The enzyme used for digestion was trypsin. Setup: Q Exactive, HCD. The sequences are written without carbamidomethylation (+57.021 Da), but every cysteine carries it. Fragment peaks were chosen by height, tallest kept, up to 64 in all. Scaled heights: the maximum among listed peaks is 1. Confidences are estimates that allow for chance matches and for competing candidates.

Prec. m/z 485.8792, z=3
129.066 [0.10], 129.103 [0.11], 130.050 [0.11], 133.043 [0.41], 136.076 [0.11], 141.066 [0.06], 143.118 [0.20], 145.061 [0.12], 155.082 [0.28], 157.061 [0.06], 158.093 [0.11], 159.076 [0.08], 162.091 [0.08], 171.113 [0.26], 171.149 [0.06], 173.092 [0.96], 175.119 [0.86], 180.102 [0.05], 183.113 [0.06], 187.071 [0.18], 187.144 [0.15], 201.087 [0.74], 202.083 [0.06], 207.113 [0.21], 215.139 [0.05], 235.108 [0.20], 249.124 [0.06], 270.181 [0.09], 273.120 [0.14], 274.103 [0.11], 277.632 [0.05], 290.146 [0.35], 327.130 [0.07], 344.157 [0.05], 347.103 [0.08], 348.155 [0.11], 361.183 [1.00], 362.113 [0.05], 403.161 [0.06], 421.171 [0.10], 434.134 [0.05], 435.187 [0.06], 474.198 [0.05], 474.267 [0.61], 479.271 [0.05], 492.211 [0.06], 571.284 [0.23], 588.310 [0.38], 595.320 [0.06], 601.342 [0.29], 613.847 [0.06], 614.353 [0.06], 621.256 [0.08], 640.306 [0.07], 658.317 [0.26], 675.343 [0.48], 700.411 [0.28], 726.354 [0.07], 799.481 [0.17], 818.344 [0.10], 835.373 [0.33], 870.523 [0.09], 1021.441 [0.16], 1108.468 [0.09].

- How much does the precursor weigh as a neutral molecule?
  Taking the proton mass 1.00728 off the m/z and then multiplying by 3 gives 1454.616 Da.

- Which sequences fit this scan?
  * AEFSGECSNLADR, 99%

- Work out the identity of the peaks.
  361.183 y3+, 173.092 a2+, 175.119 y1+, 201.087 b2+, 474.267 y4+, 675.343 y6+, 133.043 C(cam) immonium, 588.310 y5+, 290.146 y2+, 835.373 y7+, 658.317 y6-NH3+, 571.284 y5-NH3+, 207.113 internal FS-CO, 235.108 internal FS, 187.071 internal GE, 1021.441 y9+, 273.120 y2-NH3+, 145.061 internal SG, 158.093 y1-NH3+, 274.103 internal SGE, 348.155 b3+, 818.344 y7-NH3+, 421.171 internal EFSG, 1108.468 y10+, 159.076 internal GE-CO, 347.103 internal GEC, 621.256 b6+, 492.211 b5+, 435.187 b4+, 202.083 internal SN, 344.157 y3-NH3+, 362.113 internal CSN, 474.198 b5-H2O+, 434.134 internal SGEC

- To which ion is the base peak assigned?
  Ion y3+ is the peak at m/z 361.183: the last 3 residues (ADR), charge 1+.

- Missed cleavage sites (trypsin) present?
  No missed sites.

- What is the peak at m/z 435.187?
  The ion b4+ gives the peak at m/z 435.187; it corresponds to the first 4 residues (AEFS), charge 1+.